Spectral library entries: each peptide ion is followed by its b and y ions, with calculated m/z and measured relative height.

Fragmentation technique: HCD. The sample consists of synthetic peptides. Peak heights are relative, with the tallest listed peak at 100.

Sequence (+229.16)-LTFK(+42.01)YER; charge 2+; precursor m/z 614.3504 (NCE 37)
175.119	100 y1,
304.162	7 y2,
343.254	35 b1,
381.242	10 b4++,
444.302	17 b2,
467.225	5 y3,
591.370	19 b3,
637.330	5 y4,
761.476	31 b4,
784.399	7 y5,
885.446	24 y6,
924.539	11 b5,
1053.582	14 b6

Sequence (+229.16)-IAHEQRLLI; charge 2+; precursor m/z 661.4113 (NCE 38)
132.102	6 y1,
245.186	6 y2,
340.700	12 b4++,
343.254	73 b1,
404.729	16 b5++,
414.291	53 b2,
454.769	6 y7++,
482.780	86 b6++,
539.322	31 b7++,
551.350	35 b3,
595.864	55 b8++,
642.430	86 y5,
680.393	71 b4,
771.472	22 y6,
808.451	12 b5,
908.531	45 y7,
979.568	100 y8

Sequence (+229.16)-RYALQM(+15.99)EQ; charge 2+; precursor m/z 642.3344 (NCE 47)
147.076	78 y1,
367.232	41 b4++,
386.271	41 b1,
431.261	100 b5++,
549.335	16 b2,
620.372	41 b3,
733.456	64 b4,
861.514	42 b5

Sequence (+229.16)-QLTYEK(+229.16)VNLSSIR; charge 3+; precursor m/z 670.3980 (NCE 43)
175.119	89 y1,
288.203	11 y2,
358.229	100 b1,
375.235	8 y3,
462.267	16 y4,
471.313	35 b2,
572.361	33 b3,
573.364	14 y8++,
575.351	12 y5,
611.366	43 b6++,
637.885	4 y9++,
660.900	12 b7++,
689.394	19 y6,
717.922	28 b8++,
719.417	7 y10++,
735.424	10 b4,
769.941	5 y11++,
774.464	7 b9++,
788.462	13 y7,
817.980	7 b10++,
826.483	8 y12++,
864.466	20 b5,
918.038	5 b12++,
1145.720	4 y8,
1274.763	2 y9,
1538.874	4 y11

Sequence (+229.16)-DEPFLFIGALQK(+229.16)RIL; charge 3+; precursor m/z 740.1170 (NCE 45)
345.197	100 b1,
379.776	2 y4++,
401.287	7 y3,
474.240	100 b2,
500.347	3 y6++,
564.377	5 y8++,
571.292	36 b3,
620.919	3 y9++,
694.453	7 y10++,
718.361	94 b4,
758.545	4 y4,
824.529	3 y12++,
831.445	62 b5,
873.056	8 y13++,
886.604	4 y5,
978.513	22 b6,
999.688	4 y6,
1070.725	4 y7,
1091.597	3 b7,
1127.746	31 y8,
1148.619	5 b8,
1219.656	4 b9,
1240.830	15 y9,
1387.899	12 y10,
1500.983	4 y11

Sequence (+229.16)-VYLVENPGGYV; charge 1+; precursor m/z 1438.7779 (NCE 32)
329.239	43 b1,
492.245	11 y5,
492.302	62 b2,
605.386	100 b3,
606.288	3 y6,
704.454	67 b4,
833.497	85 b5,
947.540	76 b6,
1044.593	4 b7,
1101.614	6 b8,
1158.636	8 b9,
1321.699	5 b10

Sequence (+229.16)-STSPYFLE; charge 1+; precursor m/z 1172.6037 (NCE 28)
317.202	9 b1,
418.250	19 b2,
505.282	66 b3,
602.335	2 b4,
668.329	17 y5,
755.361	5 y6,
765.398	54 b5,
912.466	95 b6,
1025.551	100 b7

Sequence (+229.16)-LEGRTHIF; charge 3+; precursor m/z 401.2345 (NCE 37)
166.086	40 y1,
279.170	6 y2,
343.213	67 b4++,
343.254	32 b1,
393.737	38 b5++,
416.229	2 y3,
462.267	100 b6++,
472.297	45 b2,
518.809	2 b7++,
529.318	17 b3,
685.419	5 b4,
786.467	33 b5,
859.442	3 y7,
923.526	4 b6